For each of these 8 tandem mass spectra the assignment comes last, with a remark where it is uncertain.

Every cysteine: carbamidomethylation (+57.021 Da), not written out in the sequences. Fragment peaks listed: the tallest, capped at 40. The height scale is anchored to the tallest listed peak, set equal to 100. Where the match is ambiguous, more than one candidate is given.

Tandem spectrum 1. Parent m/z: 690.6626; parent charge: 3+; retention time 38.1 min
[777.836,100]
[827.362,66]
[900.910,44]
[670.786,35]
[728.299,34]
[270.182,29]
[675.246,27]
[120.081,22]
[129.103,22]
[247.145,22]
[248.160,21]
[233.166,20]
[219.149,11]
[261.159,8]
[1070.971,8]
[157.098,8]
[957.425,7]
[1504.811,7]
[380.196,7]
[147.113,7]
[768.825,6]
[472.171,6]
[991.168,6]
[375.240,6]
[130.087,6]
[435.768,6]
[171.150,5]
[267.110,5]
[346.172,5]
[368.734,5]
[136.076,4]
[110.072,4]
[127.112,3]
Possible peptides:
#1 GVIFVVDSSDEERMEETK [probable]
PTMs: none | Monoisotopic mass: 2068.9623 Da | Species: Homo sapiens
Matched peaks: 777.84 [y13++], 827.36 [y14++], 900.91 [y15++], 670.79 [y11++], 728.30 [y12++], 270.18 [b3], 120.08 [imm F], 129.10 [a2], 247.15 [internal FV], 248.16 [y2], 233.17 [internal IF-CO], 219.15 [internal FV-CO], 261.16 [internal IF], 157.10 [b2], 147.11 [y1], 768.83 [y13-H2O++], 130.09 [y1-NH3]

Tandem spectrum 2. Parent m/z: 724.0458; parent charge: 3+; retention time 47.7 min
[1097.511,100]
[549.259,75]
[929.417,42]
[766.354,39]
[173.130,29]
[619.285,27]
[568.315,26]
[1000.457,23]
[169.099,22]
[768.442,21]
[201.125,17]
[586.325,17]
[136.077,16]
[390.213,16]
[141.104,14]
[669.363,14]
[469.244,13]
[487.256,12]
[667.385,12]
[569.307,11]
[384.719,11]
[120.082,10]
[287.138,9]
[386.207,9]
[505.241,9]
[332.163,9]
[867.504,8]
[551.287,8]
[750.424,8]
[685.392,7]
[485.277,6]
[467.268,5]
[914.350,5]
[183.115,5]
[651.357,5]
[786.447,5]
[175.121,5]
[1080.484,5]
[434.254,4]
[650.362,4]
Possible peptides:
#1 QPVKHAVITVPAYFNDSQR [probable]
PTMs: none | Monoisotopic mass: 2169.1331 Da | Species: Homo sapiens
Matched peaks: 1097.51 [y9], 549.26 [y9++], 929.42 [y7], 766.35 [y6], 173.13 [internal TV-CO], 619.29 [y5], 1000.46 [y8], 169.10 [internal PA], 201.13 [internal TV], 136.08 [imm Y], 390.21 [y3], 141.10 [internal PA-CO], 120.08 [imm F], 505.24 [y4], 332.16 [internal PAY], 183.12 [internal TV-H2O], 175.12 [y1], 1080.48 [y9-NH3]

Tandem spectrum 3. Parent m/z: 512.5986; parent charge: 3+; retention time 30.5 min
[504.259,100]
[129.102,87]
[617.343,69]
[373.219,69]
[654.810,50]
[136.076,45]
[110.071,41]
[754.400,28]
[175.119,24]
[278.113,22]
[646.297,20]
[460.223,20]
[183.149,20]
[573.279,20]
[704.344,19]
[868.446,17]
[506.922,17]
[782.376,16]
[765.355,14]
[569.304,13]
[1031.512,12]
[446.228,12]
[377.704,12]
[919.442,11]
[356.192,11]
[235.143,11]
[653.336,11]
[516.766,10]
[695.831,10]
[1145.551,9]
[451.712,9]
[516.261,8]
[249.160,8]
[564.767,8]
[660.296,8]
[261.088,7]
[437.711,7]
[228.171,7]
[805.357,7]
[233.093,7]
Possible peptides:
#1 KVYNYNHLMPTR [confident]
PTMs: none | Monoisotopic mass: 1534.7715 Da | Species: Homo sapiens
Matched peaks: 504.26 [y4], 617.34 [y5], 373.22 [y3], 654.81 [y10++], 136.08 [imm Y], 110.07 [imm H], 754.40 [y6], 175.12 [y1], 278.11 [internal YN], 646.30 [y10-NH3++], 460.22 [b7++], 573.28 [y9++], 704.34 [y11++], 868.45 [y7], 506.92 [precursor-NH3+++], 782.38 [b6], 765.36 [b6-NH3], 1031.51 [y8], 377.70 [y6++], 919.44 [b7], 356.19 [y3-NH3], 516.77 [b8++], 695.83 [y11-NH3++], 1145.55 [y9], 451.71 [b7-NH3++], 516.26 [y8++], 564.77 [y9-NH3++], 228.17 [b2]

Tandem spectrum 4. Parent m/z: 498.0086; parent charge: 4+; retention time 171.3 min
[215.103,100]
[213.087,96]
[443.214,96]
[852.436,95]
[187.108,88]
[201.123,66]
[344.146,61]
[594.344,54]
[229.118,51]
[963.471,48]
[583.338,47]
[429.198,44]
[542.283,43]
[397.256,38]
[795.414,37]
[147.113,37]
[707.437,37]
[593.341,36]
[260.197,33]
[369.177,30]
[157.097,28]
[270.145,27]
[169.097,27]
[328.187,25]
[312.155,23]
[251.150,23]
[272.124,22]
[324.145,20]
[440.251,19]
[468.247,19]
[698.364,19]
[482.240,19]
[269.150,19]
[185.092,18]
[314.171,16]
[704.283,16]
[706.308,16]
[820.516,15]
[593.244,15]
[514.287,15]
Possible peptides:
#1 VDIDVPDVGVQGPDWHLK [confident]
PTMs: none | Monoisotopic mass: 1988.0003 Da | Species: Homo sapiens
Matched peaks: 215.10 [b2], 213.09 [internal PD], 443.21 [b4], 852.44 [y7], 187.11 [a2], 201.12 [internal DI-CO], 344.15 [internal DID], 229.12 [internal DI], 963.47 [y8-NH3], 583.34 [y4], 542.28 [b5], 397.26 [y3], 795.41 [y6], 147.11 [y1], 260.20 [y2], 369.18 [internal PDVG], 157.10 [internal VG], 328.19 [b3], 312.16 [internal DVP], 251.15 [internal HL], 272.12 [internal DVG], 324.15 [internal WH], 468.25 [internal PDVGV], 698.36 [y5], 482.24 [y8-NH3++], 185.09 [internal PD-CO], 514.29 [a5]

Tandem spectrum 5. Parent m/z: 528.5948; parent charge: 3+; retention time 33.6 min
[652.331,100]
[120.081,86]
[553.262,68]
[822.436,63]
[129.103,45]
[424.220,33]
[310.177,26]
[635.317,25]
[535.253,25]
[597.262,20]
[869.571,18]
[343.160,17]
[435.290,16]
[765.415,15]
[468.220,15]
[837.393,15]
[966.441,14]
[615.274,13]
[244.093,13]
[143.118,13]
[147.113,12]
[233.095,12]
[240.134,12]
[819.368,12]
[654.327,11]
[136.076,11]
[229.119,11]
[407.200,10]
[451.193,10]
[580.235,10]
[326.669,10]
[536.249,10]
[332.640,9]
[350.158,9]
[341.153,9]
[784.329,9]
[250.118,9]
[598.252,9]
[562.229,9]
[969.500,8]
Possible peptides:
#1 Q[+0.9840]KNNEFGLVENYK [unlikely]
#2 QKN[+0.9840]NEFGLVENYK [unlikely]
#3 QKNN[+0.9840]EFGLVENYK [unlikely]
Same sequence; the site is what is uncertain.
Species: Homo sapiens
Matched peaks, taking the likeliest candidate: 652.33 [y5], 120.08 [imm F], 553.26 [y4], 822.44 [y7], 129.10 [y1-H2O], 424.22 [y3], 310.18 [y2], 535.25 [y4-H2O], 597.26 [b5-H2O], 343.16 [internal VEN], 765.42 [y6], 468.22 [b4-H2O], 615.27 [b5], 244.09 [internal NE], 147.11 [y1], 240.13 [b2-H2O], 819.37 [b7], 136.08 [imm Y], 229.12 [internal VE], 326.67 [y5++], 598.25 [b5-NH3], 969.50 [y8]

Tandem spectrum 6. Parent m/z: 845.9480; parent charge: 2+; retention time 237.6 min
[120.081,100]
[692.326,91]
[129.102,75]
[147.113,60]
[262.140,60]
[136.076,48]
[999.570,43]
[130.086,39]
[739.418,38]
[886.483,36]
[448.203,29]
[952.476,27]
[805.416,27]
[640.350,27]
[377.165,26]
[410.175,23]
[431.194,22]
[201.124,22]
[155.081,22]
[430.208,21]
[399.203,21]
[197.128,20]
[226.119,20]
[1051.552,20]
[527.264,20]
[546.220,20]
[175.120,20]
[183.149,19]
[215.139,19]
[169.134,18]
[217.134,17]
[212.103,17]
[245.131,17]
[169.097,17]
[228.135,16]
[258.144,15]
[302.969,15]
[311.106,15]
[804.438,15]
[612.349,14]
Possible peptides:
#1 PPGFQLVFLPFADDK [confident]
PTMs: none | Monoisotopic mass: 1689.8766 Da | Species: Homo sapiens
Matched peaks: 120.08 [imm F], 692.33 [y6], 129.10 [y1-H2O], 147.11 [y1], 262.14 [y2], 999.57 [b9], 130.09 [y1-NH3], 739.42 [b7], 886.48 [b8], 448.20 [y4], 952.48 [y8], 805.42 [y7], 640.35 [b6], 377.17 [y3], 431.19 [internal PFAD], 155.08 [internal PG], 430.21 [internal PGFQ], 399.20 [b4], 1051.55 [y9], 527.26 [b5], 546.22 [internal PFADD], 217.13 [internal PF-CO], 245.13 [internal PF], 612.35 [a6]

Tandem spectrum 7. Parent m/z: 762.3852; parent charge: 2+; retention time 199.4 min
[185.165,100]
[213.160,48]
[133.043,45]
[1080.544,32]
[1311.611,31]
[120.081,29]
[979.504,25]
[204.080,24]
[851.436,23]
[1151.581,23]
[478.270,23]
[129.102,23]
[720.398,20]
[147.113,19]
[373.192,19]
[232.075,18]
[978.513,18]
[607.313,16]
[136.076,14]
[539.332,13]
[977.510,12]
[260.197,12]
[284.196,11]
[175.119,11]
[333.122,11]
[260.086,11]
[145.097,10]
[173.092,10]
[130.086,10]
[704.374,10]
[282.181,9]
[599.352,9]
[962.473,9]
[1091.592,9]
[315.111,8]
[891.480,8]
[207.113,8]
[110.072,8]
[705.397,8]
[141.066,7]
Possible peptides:
#1 VICATQMLESMIK [confident]
PTMs: only the fixed ones | Monoisotopic mass: 1522.7557 Da | Species: Homo sapiens
Matched peaks: 185.17 [a2], 213.16 [b2], 133.04 [imm C(cam)], 1080.54 [y9], 1311.61 [y11], 979.50 [y8], 204.08 [internal CA-CO], 851.44 [y7], 1151.58 [y10], 478.27 [y4], 129.10 [y1-H2O], 720.40 [y6], 147.11 [y1], 373.19 [b3], 232.08 [internal CA], 607.31 [y5], 260.20 [y2], 333.12 [internal CAT], 145.10 [internal AT-CO], 173.09 [internal AT], 130.09 [y1-NH3], 962.47 [y8-NH3], 315.11 [internal CAT-H2O]

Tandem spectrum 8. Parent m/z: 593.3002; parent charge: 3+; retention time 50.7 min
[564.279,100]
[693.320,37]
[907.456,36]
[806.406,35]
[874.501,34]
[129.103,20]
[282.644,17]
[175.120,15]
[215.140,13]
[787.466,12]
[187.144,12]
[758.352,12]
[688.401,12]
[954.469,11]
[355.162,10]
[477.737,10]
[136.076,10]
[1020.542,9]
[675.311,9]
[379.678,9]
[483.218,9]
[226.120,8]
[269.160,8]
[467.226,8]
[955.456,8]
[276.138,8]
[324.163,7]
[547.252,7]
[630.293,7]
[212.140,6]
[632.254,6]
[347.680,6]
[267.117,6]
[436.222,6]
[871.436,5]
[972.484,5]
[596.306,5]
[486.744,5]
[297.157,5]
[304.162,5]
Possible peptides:
#1 M[+15.9949]KPQEQLTLEPYER [confident]
PTMs: oxidation on M1 | Monoisotopic mass: 1776.8716 Da | Species: Homo sapiens
Matched peaks: 564.28 [y4], 693.32 [y5], 907.46 [y7], 806.41 [y6], 282.64 [y4++], 175.12 [y1], 215.14 [internal LT], 187.14 [internal LT-CO], 758.35 [b6], 954.47 [b8-H2O], 355.16 [internal PQE], 477.74 [b8-H2O++], 136.08 [imm Y], 1020.54 [y8], 675.31 [y5-H2O], 379.68 [b6++], 483.22 [internal PQEQ], 226.12 [internal PQ], 467.23 [y3], 955.46 [b8-NH3], 276.14 [b2], 547.25 [y4-NH3], 630.29 [b5], 212.14 [b2-CH4SO], 436.22 [b7++], 871.44 [b7], 972.48 [b8], 596.31 [internal PQEQL], 486.74 [b8++], 304.16 [y2]

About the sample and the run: Species sampled: Homo sapiens. MS/MS fragmentation: HCD.